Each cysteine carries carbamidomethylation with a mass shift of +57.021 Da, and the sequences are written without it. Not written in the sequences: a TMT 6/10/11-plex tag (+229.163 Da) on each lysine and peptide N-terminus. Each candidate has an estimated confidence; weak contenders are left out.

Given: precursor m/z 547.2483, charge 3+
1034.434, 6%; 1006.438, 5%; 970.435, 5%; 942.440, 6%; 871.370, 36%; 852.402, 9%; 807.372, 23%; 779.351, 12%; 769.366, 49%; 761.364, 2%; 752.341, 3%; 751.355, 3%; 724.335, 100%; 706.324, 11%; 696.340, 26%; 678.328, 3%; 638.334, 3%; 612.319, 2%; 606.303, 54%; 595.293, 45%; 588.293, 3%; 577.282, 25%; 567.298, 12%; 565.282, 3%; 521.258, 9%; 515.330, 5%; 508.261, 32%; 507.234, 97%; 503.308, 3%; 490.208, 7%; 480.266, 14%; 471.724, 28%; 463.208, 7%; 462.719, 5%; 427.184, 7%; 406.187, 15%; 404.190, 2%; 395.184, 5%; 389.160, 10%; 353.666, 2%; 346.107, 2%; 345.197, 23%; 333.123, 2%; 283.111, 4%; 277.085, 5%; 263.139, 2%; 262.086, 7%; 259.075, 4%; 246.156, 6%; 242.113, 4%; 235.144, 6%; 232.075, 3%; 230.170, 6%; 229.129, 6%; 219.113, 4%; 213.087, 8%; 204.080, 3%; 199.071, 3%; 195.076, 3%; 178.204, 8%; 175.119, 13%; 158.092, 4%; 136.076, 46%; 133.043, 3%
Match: DYSEM[+15.9949]YVTCAR [0.99]
Mods: oxidation on M5; Formula: C66[13C]4H107N16[15N]O24S2; Calculated monoisotopic mass: 1638.7221 Da; Precursor error: +0.6 ppm; Backbone bonds with an ion: 10 of 10; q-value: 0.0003; Source protein: Regucalcin (Rgn, Q64374); Location: 254-264
Annotation: b4 = 724.335 | y4 = 507.234 | y5 = 606.303 | y6 = 769.366 | imm Y = 136.076 | b3 = 595.293 | b5 = 871.370 | b2 = 508.261 | a4 = 696.340 | b3-H2O = 577.282 | b5-CH4SO = 807.372 | b1 = 345.197 | y3 = 406.187 | a2 = 480.266 | y1 = 175.119 | a3 = 567.298 | b4-H2O = 706.324 | y3-NH3 = 389.160 | y7-CH4SO = 852.402 | internal-TC = 262.086 | y4-NH3 = 490.208 | internal-YV-CO = 235.144 | intact tag = 230.170 | y2 = 246.156 | b6 = 1034.434 | y2-NH3 = 229.129 | b6-CH4SO = 970.435 | a6 = 1006.438 | internal-EM[+15.9949] = 277.085 | y1-NH3 = 158.092 | internal-EM[+15.9949]-H2O = 259.075 | internal-CA = 232.075 | y5-H2O = 588.293 | imm C(cam) = 133.043 | y6-H2O = 751.355 | internal-CA-CO = 204.080 | y6-NH3 = 752.341 | internal-TCA = 333.123 | internal-YV = 263.139

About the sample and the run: organism=Mus musculus. Digestion enzyme: trypsin. The instrument in this experiment was Orbitrap Fusion Lumos; ions were fragmented by HCD.